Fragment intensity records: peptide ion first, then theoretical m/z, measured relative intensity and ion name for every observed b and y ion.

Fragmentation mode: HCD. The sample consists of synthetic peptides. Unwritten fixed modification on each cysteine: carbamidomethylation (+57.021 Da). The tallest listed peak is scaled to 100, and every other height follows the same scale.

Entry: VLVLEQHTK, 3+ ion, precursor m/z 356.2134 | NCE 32
picco 147.113: 11 <y1>
picco 213.160: 100 <b2>
picco 248.160: 12 <y2>
picco 312.228: 3 <b3>
picco 321.664: 3 <y5++>
picco 378.206: 57 <y6++>
picco 385.219: 14 <y3>
picco 425.312: 1 <b4>
picco 427.740: 41 <y7++>
picco 484.282: 18 <y8++>
picco 513.278: 14 <y4>
picco 642.321: 75 <y5>
picco 682.413: 1 <b6>
picco 755.405: 78 <y6>
picco 854.473: 5 <y7>

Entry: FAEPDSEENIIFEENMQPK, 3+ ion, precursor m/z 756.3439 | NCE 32
picco 147.113: 21 <y1>
picco 219.113: 42 <b2>
picco 244.166: 100 <y2>
picco 348.155: 19 <b3>
picco 372.224: 18 <y3>
picco 373.679: 1 <y6++>
picco 503.265: 11 <y4>
picco 560.235: 10 <b5>
picco 617.308: 24 <y5>
picco 647.267: 4 <b6>
picco 746.350: 35 <y6>
picco 746.361: 35 <y12++>
picco 776.310: 13 <b7>
picco 875.393: 34 <y7>
picco 905.352: 13 <b8>
picco 911.912: 1 <y15++>
picco 960.438: 1 <y16++>
picco 1019.395: 45 <b9>
picco 1022.461: 87 <y8>
picco 1132.479: 27 <b10>
picco 1135.545: 31 <y9>
picco 1245.563: 5 <b11>
picco 1248.629: 2 <y10>
picco 1362.672: 5 <y11>
picco 1392.632: 1 <b12>
picco 1620.757: 1 <y13>

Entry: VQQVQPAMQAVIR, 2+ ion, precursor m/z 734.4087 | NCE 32
picco 175.119: 26 <y1>
picco 228.134: 75 <b2>
picco 288.203: 5 <y2>
picco 356.193: 88 <b3>
picco 387.271: 1 <y3>
picco 394.726: 7 <y7++>
picco 443.252: 4 <y8++>
picco 455.261: 30 <b4>
picco 458.309: 3 <y4>
picco 583.320: 1 <b5>
picco 586.367: 4 <y5>
picco 788.445: 7 <y7>
picco 885.497: 100 <y8>
picco 1010.509: 4 <b9>
picco 1013.556: 51 <y9>
picco 1112.625: 21 <y10>
picco 1240.683: 7 <y11>

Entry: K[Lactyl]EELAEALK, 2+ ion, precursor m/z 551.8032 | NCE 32
picco 147.113: 65 <y1>
picco 260.197: 24 <y2>
picco 266.160: 1 <y5++>
picco 322.169: 1 <b5++>
picco 330.166: 50 <b2>
picco 331.234: 27 <y3>
picco 386.690: 1 <b6++>
picco 422.208: 1 <b7++>
picco 459.209: 31 <b3>
picco 460.277: 17 <y4>
picco 478.750: 7 <b8++>
picco 531.314: 32 <y5>
picco 572.293: 9 <b4>
picco 643.330: 7 <b5>
picco 644.398: 28 <y6>
picco 772.372: 6 <b6>
picco 773.440: 100 <y7>
picco 843.409: 6 <b7>
picco 902.483: 45 <y8>
picco 956.494: 4 <b8>